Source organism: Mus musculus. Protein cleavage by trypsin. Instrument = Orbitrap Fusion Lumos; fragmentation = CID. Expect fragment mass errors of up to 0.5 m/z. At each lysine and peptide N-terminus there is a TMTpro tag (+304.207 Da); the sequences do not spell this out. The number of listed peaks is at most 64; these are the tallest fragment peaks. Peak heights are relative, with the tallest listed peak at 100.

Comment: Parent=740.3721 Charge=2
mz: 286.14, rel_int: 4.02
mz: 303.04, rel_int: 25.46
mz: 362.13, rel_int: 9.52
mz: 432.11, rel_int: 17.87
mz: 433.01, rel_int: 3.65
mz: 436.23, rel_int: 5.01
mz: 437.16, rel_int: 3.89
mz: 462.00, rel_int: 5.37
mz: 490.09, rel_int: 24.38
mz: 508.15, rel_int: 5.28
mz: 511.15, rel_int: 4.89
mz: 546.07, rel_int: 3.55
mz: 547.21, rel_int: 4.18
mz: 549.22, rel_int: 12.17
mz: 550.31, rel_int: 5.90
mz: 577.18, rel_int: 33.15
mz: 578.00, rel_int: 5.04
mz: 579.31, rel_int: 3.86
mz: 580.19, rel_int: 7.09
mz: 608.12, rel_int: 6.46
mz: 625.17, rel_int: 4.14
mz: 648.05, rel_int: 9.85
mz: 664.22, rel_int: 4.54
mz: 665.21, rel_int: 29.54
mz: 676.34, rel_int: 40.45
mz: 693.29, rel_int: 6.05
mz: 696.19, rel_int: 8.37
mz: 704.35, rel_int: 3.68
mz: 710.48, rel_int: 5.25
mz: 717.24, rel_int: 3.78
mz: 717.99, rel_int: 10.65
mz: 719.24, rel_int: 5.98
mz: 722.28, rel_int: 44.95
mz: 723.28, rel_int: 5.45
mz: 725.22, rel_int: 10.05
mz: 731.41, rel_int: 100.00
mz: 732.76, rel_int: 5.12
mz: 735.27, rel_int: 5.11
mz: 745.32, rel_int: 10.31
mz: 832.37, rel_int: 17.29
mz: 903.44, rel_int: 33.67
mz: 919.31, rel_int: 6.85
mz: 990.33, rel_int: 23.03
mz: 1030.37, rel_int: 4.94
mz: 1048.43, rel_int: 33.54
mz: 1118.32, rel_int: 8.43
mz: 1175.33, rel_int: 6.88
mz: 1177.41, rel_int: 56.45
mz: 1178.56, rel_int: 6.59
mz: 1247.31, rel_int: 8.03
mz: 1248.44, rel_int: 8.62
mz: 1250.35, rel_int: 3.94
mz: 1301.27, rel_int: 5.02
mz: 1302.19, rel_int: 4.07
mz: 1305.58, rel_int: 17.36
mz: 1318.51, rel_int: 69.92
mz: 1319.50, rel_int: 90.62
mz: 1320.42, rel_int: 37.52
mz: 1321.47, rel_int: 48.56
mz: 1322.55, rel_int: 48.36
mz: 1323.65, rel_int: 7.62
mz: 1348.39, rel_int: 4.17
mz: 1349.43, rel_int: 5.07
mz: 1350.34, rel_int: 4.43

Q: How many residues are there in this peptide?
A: Length: 11 residues.

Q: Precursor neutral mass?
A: 1478.730 Da [(m/z − 1.00728) × 2].

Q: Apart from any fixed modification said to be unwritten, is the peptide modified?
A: Nope.

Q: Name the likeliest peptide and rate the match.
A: GQSPASSEEQR [firm, 99%]

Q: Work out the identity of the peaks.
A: 303.04 y2; 432.11 y3; 648.05 y5; 735.27 y6; 903.44 y8; 990.33 y9; 1118.32 y10; 362.13 b1; 490.09 b2; 577.18 b3; 745.32 b5; 832.37 b6; 919.31 b7; 1048.43 b8; 1177.41 b9; 1305.58 b10; 286.14 y2-17; 717.24 y6-18; 1030.37 b8-18; 549.22 a3; 731.41 parent-18^2+; 433.01 y3 M+1; 578.00 b3 M+1; 1178.56 b9 M+1

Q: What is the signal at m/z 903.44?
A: The m/z 903.44 peak is y8, meaning the last 8 residues (PASSEEQR), charge 1+.

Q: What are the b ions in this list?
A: b1, b2, b3, b5, b6, b7, b8, b9 and b10.